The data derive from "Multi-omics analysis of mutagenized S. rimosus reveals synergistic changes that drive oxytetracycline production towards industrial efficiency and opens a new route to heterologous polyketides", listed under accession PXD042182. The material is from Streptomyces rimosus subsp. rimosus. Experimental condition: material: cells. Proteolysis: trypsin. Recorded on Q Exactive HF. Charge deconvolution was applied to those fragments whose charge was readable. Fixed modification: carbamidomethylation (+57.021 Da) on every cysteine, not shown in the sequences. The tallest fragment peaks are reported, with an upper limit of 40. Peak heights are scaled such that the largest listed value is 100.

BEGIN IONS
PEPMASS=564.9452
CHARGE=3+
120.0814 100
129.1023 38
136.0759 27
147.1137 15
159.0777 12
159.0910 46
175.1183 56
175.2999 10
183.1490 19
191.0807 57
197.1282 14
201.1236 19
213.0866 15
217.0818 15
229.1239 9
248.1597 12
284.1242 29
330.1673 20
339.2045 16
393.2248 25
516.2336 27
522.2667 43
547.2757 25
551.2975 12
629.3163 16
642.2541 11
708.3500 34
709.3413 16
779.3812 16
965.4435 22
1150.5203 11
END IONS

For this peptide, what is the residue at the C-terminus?
Arginine, written R.

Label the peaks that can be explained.
- 120.0814: imm(F)
- 175.1183: y1
- 159.0910: imm(W)
- 522.2667: y4
- 708.3500: y5
- 516.2336: b5
- 393.2248: y3
- 965.4435: y8
- 330.1673: b3
- 629.3163: b6
- 779.3812: y6
- 217.0818: b2

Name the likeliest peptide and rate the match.
1. TDLADIVADAWEFAR 99%

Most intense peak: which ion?
At m/z 120.0814 the ion is imm(F), which denotes the immonium ion of phenylalanine.